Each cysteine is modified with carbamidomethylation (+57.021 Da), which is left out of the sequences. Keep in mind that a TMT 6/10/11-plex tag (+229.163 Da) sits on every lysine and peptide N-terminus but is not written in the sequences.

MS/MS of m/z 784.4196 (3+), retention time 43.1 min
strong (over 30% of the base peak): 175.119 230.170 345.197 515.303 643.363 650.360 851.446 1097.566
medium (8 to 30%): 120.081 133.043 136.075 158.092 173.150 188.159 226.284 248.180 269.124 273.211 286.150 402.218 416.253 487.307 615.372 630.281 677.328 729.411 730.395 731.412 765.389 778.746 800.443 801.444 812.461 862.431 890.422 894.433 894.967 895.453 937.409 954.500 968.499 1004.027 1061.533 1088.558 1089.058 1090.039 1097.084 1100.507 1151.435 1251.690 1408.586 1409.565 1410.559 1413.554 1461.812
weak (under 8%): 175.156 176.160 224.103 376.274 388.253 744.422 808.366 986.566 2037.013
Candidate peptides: {"N(deam)GLQSCPIKEDSFLQR": "almost certain"}
Chemical formula: C96[13C]8H169N25[15N]2O32S | Monoisotopic mass: 2350.2357 Da | Precursor mass error: +0.6 ppm | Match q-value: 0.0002 | Taxon: Homo sapiens | Observed mass: 2350.237 Da | Order not shown by the fragments: P7-I8, L14-Q15
Matched peaks:
230.170  whole tag
175.119  y1
650.360  y5
345.197  b1
851.446  b11 2+
643.363  b4
515.303  b3
890.422  b6
731.412  y10 2+
402.218  b2
730.395  b5
1089.058  b15 2+
778.746  precursor-NH3 3+
133.043  immonium C(cam)
1461.812  y10
487.307  a3
894.433  y7
862.431  a6
765.389  y6
729.411  b9 2+
1004.027  y15 2+
120.081  immonium F
286.150  y2-NH3
894.967  b12 2+
968.499  b13 2+
158.092  y1-NH3
1251.690  y8

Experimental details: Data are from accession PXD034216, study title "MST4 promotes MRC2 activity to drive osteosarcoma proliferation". The sample material stems from Homo sapiens. Sample details: strain: SaOS-2; material: osteosarcoma cells; tmt mix: MST4 overexpression and empty vector control, three replicates each. Peptides were generated by digestion with trypsin. Peptides were fragmented with HCD and the spectra were recorded on Orbitrap Fusion.